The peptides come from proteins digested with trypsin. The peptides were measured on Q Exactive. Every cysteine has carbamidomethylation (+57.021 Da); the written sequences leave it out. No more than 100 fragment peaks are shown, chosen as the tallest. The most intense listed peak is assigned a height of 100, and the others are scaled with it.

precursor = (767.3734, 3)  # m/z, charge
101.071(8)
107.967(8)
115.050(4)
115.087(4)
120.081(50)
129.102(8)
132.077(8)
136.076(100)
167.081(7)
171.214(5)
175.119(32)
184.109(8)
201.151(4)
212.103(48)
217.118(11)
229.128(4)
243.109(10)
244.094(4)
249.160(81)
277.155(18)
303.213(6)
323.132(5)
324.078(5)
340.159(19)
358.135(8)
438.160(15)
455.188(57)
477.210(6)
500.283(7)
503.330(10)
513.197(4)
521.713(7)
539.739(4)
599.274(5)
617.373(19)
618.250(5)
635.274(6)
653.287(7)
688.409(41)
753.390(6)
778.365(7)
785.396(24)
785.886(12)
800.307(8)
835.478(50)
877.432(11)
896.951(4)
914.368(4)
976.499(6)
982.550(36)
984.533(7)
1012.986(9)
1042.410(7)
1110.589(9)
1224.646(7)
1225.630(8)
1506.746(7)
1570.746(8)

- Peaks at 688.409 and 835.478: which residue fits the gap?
  The gap comes to 147.069. The residue that fits is phenylalanine (F), residue mass 147.068.

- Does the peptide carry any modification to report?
  Yes, modified as follows: oxidation on M9.

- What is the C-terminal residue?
  Arginine (R)

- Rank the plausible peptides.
  LYPNQDPTM[Oxidation]NQFFANSLKR
Chance of being right: 0.99
Close rivals: none close

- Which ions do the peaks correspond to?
  * 175.119 = y1
* 303.213 = y2
* 503.330 = y4
* 617.373 = y5
* 688.409 = y6
* 835.478 = y7
* 982.550 = y8
* 1224.646 = y10
* 785.396 = y13^2+
* 277.155 = b2
* 249.160 = a2
* 184.109 = internal-PN-28
* 212.103 = internal-PN
* 243.109 = internal-NQ
* 244.094 = internal-QD
* 340.159 = internal-PNQ
* 358.135 = internal-NQD
* 455.188 = internal-PNQD
* 653.287 = internal-PNQDPT
* 101.071 = immonium Q
* 120.081 = immonium F
* 136.076 = immonium Y